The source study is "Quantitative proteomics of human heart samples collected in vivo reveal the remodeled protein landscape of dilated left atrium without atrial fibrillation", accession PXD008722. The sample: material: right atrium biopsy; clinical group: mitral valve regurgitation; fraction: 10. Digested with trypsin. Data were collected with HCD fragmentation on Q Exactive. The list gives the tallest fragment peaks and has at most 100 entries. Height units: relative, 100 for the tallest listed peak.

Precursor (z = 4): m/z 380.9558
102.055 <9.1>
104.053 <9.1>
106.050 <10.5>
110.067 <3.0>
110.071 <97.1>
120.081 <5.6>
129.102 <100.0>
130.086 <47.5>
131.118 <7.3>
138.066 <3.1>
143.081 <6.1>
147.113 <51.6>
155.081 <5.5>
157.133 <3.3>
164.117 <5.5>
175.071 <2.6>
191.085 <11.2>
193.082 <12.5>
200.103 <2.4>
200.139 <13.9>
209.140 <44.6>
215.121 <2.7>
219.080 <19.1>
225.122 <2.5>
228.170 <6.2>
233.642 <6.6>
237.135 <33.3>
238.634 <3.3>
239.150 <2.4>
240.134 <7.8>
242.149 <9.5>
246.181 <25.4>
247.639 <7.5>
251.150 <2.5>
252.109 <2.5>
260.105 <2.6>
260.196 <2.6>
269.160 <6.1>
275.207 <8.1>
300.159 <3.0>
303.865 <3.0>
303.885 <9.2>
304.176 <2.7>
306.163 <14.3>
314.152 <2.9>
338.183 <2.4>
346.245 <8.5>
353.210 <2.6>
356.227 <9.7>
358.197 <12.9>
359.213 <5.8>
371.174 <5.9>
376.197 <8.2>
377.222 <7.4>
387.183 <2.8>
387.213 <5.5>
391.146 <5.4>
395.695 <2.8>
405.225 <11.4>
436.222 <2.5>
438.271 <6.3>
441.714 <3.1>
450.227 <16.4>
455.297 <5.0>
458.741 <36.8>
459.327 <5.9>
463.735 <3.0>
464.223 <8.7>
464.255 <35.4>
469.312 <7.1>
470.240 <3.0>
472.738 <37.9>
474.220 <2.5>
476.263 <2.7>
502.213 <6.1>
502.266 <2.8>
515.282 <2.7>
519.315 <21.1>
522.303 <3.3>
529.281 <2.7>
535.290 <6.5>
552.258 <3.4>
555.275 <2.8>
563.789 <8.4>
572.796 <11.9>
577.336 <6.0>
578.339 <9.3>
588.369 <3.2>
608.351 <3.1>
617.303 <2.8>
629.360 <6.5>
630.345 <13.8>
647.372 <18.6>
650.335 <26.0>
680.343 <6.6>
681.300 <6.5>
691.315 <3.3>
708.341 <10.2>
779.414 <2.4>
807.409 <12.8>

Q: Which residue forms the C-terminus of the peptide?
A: K, that is, lysine.

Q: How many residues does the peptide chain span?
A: The peptide is 13 residues long.

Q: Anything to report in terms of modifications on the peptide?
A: No modifications to list.

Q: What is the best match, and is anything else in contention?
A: HVKEAQNHISMVK
Est. probability: 99%
Not ruled out: none close

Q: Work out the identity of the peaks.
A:
  147.113 y1
  246.181 y2
  377.222 y3
  464.255 y4
  577.336 y5
  237.135 b2
  247.639 b4^2
  807.409 b7
  472.738 b8^2
  529.281 b9^2
  572.796 b10^2
  129.102 y1-H2O
  130.086 y1-NH3
  228.170 y2-H2O
  359.213 y3-H2O
  470.240 y8-NH3^2
  110.067 b2-H2O^2
  476.263 b4-H2O
  238.634 b4-H2O^2
  338.183 b6-H2O^2
  395.695 b7-NH3^2
  463.735 b8-H2O^2
  464.223 b8-NH3^2
  563.789 b10-H2O^2
  209.140 a2
  779.414 a7
  191.085 internal SM-CO
  200.103 internal AQ
  219.080 internal SM
  251.150 internal HI
  252.109 internal NH
  102.055 E immonium
  104.053 M immonium
  110.071 H immonium

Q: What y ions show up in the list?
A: y1, y2, y3, y4 and y5.